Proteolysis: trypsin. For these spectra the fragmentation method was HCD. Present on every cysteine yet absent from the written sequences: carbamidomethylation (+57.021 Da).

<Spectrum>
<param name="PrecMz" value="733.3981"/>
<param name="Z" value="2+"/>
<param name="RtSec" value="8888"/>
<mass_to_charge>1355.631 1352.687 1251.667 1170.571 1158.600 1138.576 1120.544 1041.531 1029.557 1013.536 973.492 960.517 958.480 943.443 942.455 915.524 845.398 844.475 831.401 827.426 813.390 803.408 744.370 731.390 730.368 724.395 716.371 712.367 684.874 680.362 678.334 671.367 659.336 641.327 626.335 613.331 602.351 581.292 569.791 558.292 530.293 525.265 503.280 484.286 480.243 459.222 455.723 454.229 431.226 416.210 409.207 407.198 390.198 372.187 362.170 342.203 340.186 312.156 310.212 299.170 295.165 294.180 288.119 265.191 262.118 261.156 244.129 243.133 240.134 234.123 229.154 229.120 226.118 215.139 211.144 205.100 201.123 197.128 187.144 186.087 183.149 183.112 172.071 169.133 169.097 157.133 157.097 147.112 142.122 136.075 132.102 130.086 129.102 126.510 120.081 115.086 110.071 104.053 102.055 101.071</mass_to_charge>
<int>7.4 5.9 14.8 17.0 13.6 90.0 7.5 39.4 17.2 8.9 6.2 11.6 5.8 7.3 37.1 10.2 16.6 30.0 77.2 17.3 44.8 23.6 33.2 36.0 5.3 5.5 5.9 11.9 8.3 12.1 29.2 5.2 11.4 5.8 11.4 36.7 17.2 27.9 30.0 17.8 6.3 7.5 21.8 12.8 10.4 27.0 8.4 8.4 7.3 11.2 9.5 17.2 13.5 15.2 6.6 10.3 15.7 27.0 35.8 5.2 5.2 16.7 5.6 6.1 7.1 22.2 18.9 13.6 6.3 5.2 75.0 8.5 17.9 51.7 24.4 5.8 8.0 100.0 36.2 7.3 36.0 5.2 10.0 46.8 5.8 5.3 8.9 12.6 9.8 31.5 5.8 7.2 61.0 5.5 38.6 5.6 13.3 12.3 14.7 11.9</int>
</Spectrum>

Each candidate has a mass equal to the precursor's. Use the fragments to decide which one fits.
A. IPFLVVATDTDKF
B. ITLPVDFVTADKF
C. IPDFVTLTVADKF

B.

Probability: 99%
Annotation:
197.128  b2-H2O
1138.576  y10
215.139  b2
1041.531  y9
120.081  immonium F
942.455  y8
187.144  a2
310.212  b3-H2O
569.791  y10^2+
581.292  y5
312.156  internal-PVD
459.222  internal-PVDF
558.292  internal-PVDFV
827.426  y7
294.180  y2
1251.667  y11
680.362  y6
626.335  y11^2+
659.336  internal-PVDFVT
416.210  internal-TADK
480.243  y4
409.207  y3
362.170  internal-VDF
288.119  internal-TAD
724.395  precursor-H2O^2+